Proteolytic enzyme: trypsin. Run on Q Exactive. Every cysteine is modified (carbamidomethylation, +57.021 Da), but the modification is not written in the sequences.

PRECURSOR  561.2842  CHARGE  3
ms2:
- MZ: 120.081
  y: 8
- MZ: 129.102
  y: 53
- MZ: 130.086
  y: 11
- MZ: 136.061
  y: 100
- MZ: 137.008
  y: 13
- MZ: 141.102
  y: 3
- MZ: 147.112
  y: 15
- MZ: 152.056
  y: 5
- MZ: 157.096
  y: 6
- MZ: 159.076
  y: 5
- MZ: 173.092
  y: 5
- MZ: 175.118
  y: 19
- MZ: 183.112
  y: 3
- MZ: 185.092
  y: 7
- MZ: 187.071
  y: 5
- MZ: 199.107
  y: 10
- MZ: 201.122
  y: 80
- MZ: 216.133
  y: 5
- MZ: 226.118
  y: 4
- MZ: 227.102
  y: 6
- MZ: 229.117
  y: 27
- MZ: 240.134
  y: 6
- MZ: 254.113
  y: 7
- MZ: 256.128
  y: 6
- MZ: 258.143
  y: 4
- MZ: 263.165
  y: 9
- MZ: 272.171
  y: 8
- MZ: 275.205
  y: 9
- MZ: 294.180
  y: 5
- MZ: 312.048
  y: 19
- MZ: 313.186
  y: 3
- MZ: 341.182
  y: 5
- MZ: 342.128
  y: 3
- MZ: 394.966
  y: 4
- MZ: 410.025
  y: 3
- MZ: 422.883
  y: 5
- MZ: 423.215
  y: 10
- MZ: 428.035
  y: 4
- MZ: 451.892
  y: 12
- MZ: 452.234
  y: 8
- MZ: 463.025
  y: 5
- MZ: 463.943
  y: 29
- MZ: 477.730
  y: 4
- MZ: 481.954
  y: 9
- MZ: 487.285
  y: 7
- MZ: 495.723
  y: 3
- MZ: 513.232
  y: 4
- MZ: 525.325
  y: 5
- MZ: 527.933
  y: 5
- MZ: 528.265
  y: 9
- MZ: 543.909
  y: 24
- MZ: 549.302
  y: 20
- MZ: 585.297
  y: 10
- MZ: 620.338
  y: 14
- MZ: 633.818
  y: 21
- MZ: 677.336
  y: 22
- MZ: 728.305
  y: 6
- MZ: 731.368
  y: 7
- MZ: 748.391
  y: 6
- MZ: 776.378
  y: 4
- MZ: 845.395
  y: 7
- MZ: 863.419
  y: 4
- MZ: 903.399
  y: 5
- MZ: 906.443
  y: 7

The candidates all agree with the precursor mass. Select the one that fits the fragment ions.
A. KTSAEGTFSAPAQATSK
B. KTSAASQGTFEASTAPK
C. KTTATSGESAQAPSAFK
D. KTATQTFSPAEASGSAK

C, peptide KTTATSGESAQAPSAFK.

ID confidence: almost certain
Fragment matches: 147.112 (y1), 294.180 (y2), 183.112 (y3²⁺), 549.302 (y5), 620.338 (y6), 748.391 (y7), 776.378 (b8), 129.102 (y1-H2O), 130.086 (y1-NH3), 731.368 (y7-NH3), 313.186 (b3-H2O), 157.096 (b3-H2O²⁺), 845.395 (b9-H2O), 120.081 (imm F)